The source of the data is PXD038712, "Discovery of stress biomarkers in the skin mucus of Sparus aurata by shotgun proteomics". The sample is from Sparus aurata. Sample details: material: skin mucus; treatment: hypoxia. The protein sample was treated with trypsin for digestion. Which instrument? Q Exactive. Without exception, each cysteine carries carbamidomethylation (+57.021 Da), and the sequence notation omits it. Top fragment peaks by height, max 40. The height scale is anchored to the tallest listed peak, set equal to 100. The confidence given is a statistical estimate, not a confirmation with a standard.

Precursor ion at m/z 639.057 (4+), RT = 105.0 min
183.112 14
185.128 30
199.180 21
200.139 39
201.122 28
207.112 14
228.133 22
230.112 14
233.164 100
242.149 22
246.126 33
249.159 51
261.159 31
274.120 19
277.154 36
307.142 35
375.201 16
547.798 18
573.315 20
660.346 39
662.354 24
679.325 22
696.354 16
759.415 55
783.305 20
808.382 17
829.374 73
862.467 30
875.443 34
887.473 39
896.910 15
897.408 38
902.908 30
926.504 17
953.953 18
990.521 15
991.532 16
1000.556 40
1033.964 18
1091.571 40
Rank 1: FLNLCICQETHLDNVEEYKK [toss-up]
Annotation: 233.164 = a2, 261.159 = b2, 375.201 = b3, 679.325 = y5-NH3, 696.354 = y5, 808.382 = y13-NH3++, 896.910 = y14++